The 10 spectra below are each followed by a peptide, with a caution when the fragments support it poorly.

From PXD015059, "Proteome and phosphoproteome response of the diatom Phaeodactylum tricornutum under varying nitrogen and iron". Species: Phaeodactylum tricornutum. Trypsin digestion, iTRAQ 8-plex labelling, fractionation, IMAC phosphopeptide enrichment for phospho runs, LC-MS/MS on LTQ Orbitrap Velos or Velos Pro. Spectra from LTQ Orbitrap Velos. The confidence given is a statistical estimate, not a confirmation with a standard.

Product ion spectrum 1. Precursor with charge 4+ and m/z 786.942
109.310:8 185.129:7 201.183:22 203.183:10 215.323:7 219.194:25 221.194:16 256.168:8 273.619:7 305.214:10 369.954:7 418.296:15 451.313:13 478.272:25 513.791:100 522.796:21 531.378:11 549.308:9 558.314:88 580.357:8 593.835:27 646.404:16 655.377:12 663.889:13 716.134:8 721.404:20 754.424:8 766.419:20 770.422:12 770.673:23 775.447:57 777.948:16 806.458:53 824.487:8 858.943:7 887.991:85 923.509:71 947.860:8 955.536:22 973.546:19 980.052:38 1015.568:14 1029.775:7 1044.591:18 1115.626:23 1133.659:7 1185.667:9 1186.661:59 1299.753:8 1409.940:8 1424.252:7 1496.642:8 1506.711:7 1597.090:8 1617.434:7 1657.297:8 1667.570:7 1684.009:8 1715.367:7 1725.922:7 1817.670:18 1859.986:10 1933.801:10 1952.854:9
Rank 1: [+304.2054]-IIN[+0.9840]EPTAAAIAYGLDQK[+304.2054]GEEK[+304.2054], 90%
Chemical formula: C119[13C]21H230N33[15N]3O44 | Intensity explained: 52% | Bond coverage: 17 of 20 | Order not shown by the fragments: P5-T6, Q16-K17, G18-E19
Peak assignments:
451.313  y1
580.357  y2
766.419  y4
663.889  y6++
721.404  y7++
777.948  y8++
806.458  y9++
887.991  y10++
923.509  y11++
980.052  y12++
1015.568  y13++
1185.667  y17++
418.296  b1
531.378  b2
646.404  b3
775.447  b4
973.546  b6
1044.591  b7
1115.626  b8
1186.661  b9
1299.753  b10
655.377  y6-NH3++
955.536  b6-H2O
185.129  internal AI
256.168  internal AAI
305.214  intact tag

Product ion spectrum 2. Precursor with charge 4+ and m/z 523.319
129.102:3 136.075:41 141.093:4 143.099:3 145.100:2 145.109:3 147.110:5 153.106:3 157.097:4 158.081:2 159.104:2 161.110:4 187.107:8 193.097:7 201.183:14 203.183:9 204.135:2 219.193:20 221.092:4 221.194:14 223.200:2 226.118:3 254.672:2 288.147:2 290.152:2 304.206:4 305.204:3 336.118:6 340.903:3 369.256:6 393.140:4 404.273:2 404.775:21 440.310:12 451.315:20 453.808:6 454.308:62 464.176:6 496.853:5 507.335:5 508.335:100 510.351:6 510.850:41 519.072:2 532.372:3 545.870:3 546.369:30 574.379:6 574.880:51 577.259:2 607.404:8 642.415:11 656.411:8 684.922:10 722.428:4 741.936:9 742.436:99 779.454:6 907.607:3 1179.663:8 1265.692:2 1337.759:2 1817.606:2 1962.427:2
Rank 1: [+304.2054]-K[+304.2054]AVIAGYGDVGK[+304.2054], 99%
Chemical formula: C74[13C]21H160N23[15N]3O25 | Intensity explained: 73% | Bond coverage: 11 of 11 | Order not shown by the fragments: none
Peak assignments:
451.315  y1
508.335  y2
254.672  y2++
607.404  y3
304.206  y3++
722.428  y4
779.454  y5
369.256  b1++
404.775  b2++
907.607  b3
454.308  b3++
510.850  b4++
546.369  b5++
574.880  b6++
656.411  b7++
684.922  b8++
742.436  b9++
1265.692  y10-NH3
129.102  internal VG-CO
157.097  internal VG
193.097  internal GY-CO
221.092  internal GY
336.118  internal YGD
393.140  internal GYGD
136.075  immonium Y

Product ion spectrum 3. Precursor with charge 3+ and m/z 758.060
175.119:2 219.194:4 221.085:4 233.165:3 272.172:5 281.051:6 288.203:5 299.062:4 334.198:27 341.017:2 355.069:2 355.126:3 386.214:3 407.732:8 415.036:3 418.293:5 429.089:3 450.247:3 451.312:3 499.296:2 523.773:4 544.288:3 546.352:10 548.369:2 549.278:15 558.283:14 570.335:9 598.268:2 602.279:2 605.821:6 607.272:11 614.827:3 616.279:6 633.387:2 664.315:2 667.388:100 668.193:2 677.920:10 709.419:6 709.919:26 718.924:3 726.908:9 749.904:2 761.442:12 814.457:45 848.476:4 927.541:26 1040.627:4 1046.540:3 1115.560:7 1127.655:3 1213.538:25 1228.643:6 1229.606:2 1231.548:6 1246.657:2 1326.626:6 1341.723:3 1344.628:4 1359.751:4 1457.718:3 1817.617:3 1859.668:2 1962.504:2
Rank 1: none found

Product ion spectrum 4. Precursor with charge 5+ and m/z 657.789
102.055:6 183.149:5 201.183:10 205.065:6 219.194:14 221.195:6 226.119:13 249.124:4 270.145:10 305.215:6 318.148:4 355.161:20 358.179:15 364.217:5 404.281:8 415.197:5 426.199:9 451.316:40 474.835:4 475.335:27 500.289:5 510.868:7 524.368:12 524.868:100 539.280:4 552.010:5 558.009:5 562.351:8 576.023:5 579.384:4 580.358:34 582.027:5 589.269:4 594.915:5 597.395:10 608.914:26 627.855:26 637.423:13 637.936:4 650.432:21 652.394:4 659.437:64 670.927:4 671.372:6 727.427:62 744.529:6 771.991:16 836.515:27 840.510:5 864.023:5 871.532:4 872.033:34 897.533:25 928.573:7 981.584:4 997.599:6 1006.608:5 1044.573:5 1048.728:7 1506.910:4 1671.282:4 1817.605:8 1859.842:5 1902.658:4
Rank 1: [+304.2054]-VLK[+304.2054]VPATPQEALSSPLM[+15.9949]GLFEK[+304.2054] isolated at M+1, 98%
Chemical formula: C129[13C]21H251N34[15N]3O41S | Intensity explained: 78% | Bond coverage: 17 of 21 | Order not shown by the fragments: L2-K3, P5-A6, P8-Q9, P15-L16
Peak assignments:
451.316  y1
580.358  y2
727.427  y3
364.217  y3++
840.510  y4
897.533  y5
1044.573  y6
627.855  y8++
671.372  y9++
404.281  b1
475.335  b3++
1048.728  b4
524.868  b4++
608.914  b6++
659.437  b7++
771.991  b9++
836.515  b10++
872.033  b11++
928.573  b12++
562.351  y2-H2O
650.432  b7-H2O++
1006.608  b14-H2O++
205.065  internal M[+15.9949]G
226.119  internal PQ
270.145  internal PAT
318.148  internal LM[+15.9949]G
355.161  internal PQE
358.179  internal PLM[+15.9949]
415.197  internal PLM[+15.9949]G
426.199  internal PQEA
539.280  internal PQEAL
102.055  immonium E
305.215  intact tag

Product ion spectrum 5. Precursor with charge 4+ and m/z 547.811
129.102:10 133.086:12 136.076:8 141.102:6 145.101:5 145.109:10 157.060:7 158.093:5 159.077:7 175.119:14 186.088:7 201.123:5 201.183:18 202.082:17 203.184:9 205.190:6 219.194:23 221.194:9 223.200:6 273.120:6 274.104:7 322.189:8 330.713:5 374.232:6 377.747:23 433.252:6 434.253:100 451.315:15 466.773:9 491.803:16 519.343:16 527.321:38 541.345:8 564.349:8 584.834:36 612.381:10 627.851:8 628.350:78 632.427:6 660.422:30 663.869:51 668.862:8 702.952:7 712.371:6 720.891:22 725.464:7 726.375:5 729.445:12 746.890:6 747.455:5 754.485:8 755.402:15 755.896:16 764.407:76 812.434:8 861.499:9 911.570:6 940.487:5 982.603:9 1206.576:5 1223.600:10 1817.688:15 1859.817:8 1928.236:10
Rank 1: [+304.2054]-ELISNASDALDK[+304.2054]FR isolated at M+1, 99%
Chemical formula: C82[13C]14H159N25[15N]2O30 | Intensity explained: 69% | Bond coverage: 11 of 13 | Order not shown by the fragments: L10-D11
Peak assignments:
175.119  y1
322.189  y2
754.485  y3
377.747  y3++
982.603  y5
491.803  y5++
527.321  y6++
584.834  y7++
628.350  y8++
663.869  y9++
720.891  y10++
764.407  y11++
434.253  b1
660.422  b3
747.455  b4
861.499  b5
158.093  y1-NH3
712.371  y10-NH3++
755.402  y11-H2O++
755.896  y11-NH3++
812.434  y12-NH3++
729.445  b4-H2O
519.343  a2
632.427  a3
159.077  internal AS
186.088  internal NA
201.123  internal IS
202.082  internal SN
273.120  internal SNA
274.104  internal ASD

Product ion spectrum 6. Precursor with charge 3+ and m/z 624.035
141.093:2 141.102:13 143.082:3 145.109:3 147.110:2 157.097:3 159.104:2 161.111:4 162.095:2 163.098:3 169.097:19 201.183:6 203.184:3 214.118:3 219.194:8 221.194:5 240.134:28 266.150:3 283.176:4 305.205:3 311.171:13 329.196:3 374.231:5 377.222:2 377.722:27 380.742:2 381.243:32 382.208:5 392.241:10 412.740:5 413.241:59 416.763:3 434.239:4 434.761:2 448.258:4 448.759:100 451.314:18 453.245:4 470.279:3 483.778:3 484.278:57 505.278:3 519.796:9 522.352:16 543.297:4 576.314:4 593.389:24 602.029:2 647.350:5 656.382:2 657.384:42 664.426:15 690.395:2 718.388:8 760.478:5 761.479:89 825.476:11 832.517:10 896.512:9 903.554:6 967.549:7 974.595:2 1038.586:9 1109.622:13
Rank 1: [+304.2054]-SPPAPAAAAAPAAAK[+304.2054], 99%
Chemical formula: C70[13C]14H140N22[15N]2O23 | Intensity explained: 53% | Bond coverage: 11 of 14 | Order not shown by the fragments: P2-A4, P5-A6
Peak assignments:
451.314  y1
522.352  y2
593.389  y3
664.426  y4
761.479  y5
381.243  y5++
832.517  y6
416.763  y6++
903.554  y7
974.595  y8
392.241  b1
657.384  b4
825.476  b6
896.512  b7
967.549  b8
1038.586  b9
1109.622  b10
141.102  internal PA-CO
143.082  internal AA
169.097  internal PA
214.118  internal AAA
240.134  internal APA
266.150  internal PPA
311.171  internal APAA
382.208  internal PAAAA
434.239  internal PPAPA
453.245  internal PAAAAA
505.278  internal PPAPAA

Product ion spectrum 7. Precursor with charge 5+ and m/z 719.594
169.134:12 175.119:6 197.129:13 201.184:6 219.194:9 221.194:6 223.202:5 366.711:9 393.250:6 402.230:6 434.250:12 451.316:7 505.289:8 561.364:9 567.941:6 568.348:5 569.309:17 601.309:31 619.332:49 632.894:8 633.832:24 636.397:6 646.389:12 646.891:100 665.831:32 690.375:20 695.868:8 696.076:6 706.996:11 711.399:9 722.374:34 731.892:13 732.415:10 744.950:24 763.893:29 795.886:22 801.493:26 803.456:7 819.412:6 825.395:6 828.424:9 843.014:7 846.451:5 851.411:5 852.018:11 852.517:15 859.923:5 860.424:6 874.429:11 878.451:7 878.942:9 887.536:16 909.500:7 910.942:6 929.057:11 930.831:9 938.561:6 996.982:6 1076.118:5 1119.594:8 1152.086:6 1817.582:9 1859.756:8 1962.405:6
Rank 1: [+304.2054]-EANIAGK[+304.2054]PVITATQM[+15.9949]LESM[+15.9949]INNPRPTR isolated at M+1, 55%; [+304.2054]-EANIAGK[+304.2054]PVITATQ[+0.9840]M[+15.9949]LESM[+15.9949]INNPRPTR, 35%; [+304.2054]-EANIAGK[+304.2054]PVITATQM[+15.9949]LESMINNP[+15.9949]RPTR isolated at M+1, 5%; [+304.2054]-EANIAGK[+304.2054]PVITATQM[+15.9949]LESMINNPRP[+15.9949]TR isolated at M+1, 5%
Peak assignments (first sequence):
175.119  y1
601.309  y10++
665.831  y11++
722.374  y12++
795.886  y13++
859.923  y14++
930.831  y22+++
434.250  b1
505.289  b2
619.332  b3
732.415  b4
803.456  b5
646.891  b7++
744.950  b9++
801.493  b10++
852.018  b11++
887.536  b12++
569.309  y10-CH4SO++
633.832  y11-CH4SO++
690.375  y12-CH4SO++
763.893  y13-CH4SO++
851.411  y14-NH3++
843.014  b11-H2O++
929.057  b13-H2O++
169.134  internal PV-CO
197.129  internal PV
561.364  internal AGK[+304.2054]
852.517  b11++ 13C
860.424  y14++ 13C

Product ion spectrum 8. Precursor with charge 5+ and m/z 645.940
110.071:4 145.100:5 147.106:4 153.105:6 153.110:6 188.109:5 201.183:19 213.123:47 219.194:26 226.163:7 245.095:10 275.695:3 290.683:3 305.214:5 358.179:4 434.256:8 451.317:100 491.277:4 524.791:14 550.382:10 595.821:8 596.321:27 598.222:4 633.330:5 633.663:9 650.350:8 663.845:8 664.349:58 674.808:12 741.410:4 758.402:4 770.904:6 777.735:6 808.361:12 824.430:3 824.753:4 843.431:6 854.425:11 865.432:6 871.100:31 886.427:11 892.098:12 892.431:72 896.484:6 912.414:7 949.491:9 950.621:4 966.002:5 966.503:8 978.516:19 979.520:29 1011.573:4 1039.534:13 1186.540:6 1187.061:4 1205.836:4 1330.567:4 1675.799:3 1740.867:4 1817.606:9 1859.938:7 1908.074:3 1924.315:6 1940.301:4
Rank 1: no reliable match

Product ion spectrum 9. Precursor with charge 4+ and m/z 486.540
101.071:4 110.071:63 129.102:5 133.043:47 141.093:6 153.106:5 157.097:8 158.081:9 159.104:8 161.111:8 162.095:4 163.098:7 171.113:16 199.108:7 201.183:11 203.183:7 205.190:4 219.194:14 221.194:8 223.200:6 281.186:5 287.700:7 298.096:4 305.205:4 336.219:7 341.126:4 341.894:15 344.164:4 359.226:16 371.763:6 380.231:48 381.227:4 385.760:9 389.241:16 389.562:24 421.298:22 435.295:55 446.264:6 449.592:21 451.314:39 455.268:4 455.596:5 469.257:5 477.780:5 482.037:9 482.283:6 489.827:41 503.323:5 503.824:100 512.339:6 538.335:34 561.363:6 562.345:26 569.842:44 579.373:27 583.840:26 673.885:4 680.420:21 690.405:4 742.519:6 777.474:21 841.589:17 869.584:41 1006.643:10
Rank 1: [+304.2054]-LRPVVHC[+57.0215]PTQK[+304.2054], 99%
Chemical formula: C72[13C]14H147N25[15N]2O21S | Intensity explained: 64% | Bond coverage: 8 of 10 | Order not shown by the fragments: L1-R2, P3-V4
Peak assignments:
451.314  y1
579.373  y2
680.420  y3
777.474  y4
389.241  y4++
469.257  y5++
287.700  b2++
385.760  b4++
869.584  b5
435.295  b5++
1006.643  b6
503.824  b6++
583.840  b7++
389.562  b7+++
455.596  b9+++
561.363  y2-H2O
562.345  y2-NH3
380.231  y4-H2O++
673.885  b9-H2O++
841.589  a5
482.037  precursor-H2O++++
482.283  precursor-NH3++++
171.113  internal PT-CO
199.108  internal PT
298.096  internal HC[+57.0215]
101.071  immonium Q
110.071  immonium H
133.043  immonium C(cam)

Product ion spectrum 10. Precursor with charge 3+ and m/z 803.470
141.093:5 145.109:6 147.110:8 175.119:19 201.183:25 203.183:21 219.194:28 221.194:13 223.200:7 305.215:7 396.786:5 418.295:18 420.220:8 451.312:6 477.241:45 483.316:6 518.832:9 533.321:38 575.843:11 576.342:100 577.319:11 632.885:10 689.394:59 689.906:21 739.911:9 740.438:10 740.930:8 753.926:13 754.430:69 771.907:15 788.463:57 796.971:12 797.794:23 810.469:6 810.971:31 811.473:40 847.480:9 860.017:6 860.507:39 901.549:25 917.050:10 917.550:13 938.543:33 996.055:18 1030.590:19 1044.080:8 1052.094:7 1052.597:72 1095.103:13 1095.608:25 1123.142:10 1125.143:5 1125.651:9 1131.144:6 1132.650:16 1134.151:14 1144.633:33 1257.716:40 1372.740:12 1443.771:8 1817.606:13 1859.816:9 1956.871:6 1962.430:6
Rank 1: [+304.2054]-LDK[+304.2054]ADINEIVLVGGSTR, 99%
Chemical formula: C91[13C]14H182N28[15N]2O33 | Intensity explained: 64% | Bond coverage: 14 of 16 | Order not shown by the fragments: G14-T16
Peak assignments:
175.119  y1
420.220  y4
477.241  y5
689.394  y7
788.463  y8
901.549  y9
1030.590  y10
1144.633  y11
1257.716  y12
1372.740  y13
1443.771  y14
938.543  y15++
996.055  y16++
418.295  b1
533.321  b2
483.316  b3++
518.832  b4++
576.342  b5++
632.885  b6++
689.906  b7++
754.430  b8++
810.971  b9++
860.507  b10++
917.050  b11++
797.794  precursor-NH3+++
305.215  intact tag
811.473  b9++ 13C
917.550  b11++ 13C